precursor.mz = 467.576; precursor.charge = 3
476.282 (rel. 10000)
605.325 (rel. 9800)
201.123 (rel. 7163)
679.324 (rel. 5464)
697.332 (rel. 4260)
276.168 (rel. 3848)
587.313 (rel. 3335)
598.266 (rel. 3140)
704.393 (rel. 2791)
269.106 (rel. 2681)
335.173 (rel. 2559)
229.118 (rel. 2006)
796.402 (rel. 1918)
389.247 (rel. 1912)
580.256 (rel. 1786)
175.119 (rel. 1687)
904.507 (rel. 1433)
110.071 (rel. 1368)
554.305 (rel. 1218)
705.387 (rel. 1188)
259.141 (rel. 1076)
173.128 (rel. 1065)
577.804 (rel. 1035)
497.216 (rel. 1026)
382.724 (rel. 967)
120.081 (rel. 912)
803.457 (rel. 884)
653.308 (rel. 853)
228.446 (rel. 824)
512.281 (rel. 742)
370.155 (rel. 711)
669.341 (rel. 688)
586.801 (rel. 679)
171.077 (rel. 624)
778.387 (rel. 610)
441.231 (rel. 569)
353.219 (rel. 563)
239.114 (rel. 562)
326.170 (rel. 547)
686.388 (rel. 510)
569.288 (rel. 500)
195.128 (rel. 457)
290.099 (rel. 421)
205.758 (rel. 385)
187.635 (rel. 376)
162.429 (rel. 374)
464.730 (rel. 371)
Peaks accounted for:
| m/z | ion |
|---|---|
| 175.12 | y(1) |
| 276.17 | y(2) |
| 389.25 | y(3) |
| 195.13 | y(3)(2+) |
| 476.28 | y(4) |
| 605.33 | y(5) |
| 704.39 | y(6) |
| 803.46 | y(7) |
| 904.51 | y(8) |
| 586.80 | y(10)(2+) |
| 229.12 | b(2) |
| 497.22 | b(4) |
| 598.27 | b(5) |
| 697.33 | b(6) |
| 796.40 | b(7) |
| 259.14 | y(2)-17 |
| 587.31 | y(5)-18 |
| 686.39 | y(6)-18 |
| 512.28 | y(9)-18(2+) |
| 577.80 | y(10)-18(2+) |
| 580.26 | b(5)-18 |
| 679.32 | b(6)-18 |
| 778.39 | b(7)-18 |
| 201.12 | a(2) |
| 669.34 | a(6) |
| 239.11 | internal HT |
| 269.11 | internal MH |
| 370.16 | internal MHT |
| 110.07 | imm H |
Match: DLMHTVVESLTR (prob. 99%)
Mods: none
Elemental formula: C59H101N17O20S
Matched intensity: 84%
Bonds covered: 9 of 11
Precursor neutral mass: 1399.706 Da
Peptide ends: one end was not made by the enzyme

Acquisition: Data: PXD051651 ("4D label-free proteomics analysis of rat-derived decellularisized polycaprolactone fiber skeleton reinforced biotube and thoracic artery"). Sample species: Rattus norvegicus. The study profiles the proteins in two decellularized rat-derived scaffolds to judge their capacity to induce vascular regeneration as vascular grafts. It compares a decellularized polycaprolactone fiber skeleton reinforced biotube with decellularized thoracic artery using label-free proteomics. Recorded for this sample: material: decellularized polycaprolactone fiber reinforced biotube. For digestion, trypsin was used. Fragmentation by HCD; spectra measured on Orbitrap Fusion.